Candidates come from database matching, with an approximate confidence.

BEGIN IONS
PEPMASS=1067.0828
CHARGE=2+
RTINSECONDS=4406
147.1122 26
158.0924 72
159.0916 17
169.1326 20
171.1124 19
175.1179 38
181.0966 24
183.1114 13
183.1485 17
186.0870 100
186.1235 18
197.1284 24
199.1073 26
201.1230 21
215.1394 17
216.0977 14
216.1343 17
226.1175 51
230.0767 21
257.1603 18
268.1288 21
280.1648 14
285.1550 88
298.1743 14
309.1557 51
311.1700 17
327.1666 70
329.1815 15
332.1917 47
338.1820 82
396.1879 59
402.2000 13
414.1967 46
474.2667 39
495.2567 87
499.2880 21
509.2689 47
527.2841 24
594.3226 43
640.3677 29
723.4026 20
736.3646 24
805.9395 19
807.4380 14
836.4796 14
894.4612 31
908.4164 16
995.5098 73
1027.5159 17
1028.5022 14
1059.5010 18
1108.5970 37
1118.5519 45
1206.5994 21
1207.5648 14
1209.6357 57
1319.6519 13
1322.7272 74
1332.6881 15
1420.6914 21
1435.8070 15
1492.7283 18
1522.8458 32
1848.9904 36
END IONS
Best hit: NAVPTQSILTITSNVVYGQK (confident)
Elemental formula: C94H157N25O31
Calculated monoisotopic mass: 2132.1477 Da
Error: +1.6 ppm
Share of listed intensity explained: 65%
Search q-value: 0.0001
From protein: PFL-like enzyme TdcE (tdcE, P42632)
Observed mass: 2132.151 Da
Fragment assignments:
mz,ion
147.1122,y1
158.0924,a2
169.1326,int. VP-CO
171.1124,int. AV
181.0966,int. PT-H2O
183.1114,int. SI-H2O
186.0870,b2
197.1284,int. VP
199.1073,int. PT
201.1230,int. SI
215.1394,int. LT
216.0977,int. QS
257.1603,a3
268.1288,b3-NH3
280.1648,int. VPT-H2O
285.1550,b3
298.1743,int. VPT
309.1557,int. PTQ-H2O
311.1700,int. QSI-H2O
327.1666,int. PTQ
329.1815,int. QSI
332.1917,y3
402.2000,int. TSNV
414.1967,int. PTQS
495.2567,y4
527.2841,int. PTQSI
594.3226,y5
640.3677,int. PTQSIL
807.4380,y7
894.4612,y8
995.5098,y9
1108.5970,y10
1209.6357,y11
1322.7272,y12
1435.8070,y13
1522.8458,y14
1848.9904,y17

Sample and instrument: The sample under study is from Escherichia coli. The peptides come from proteins digested with trypsin. Run on Q Exactive, fragmented with HCD.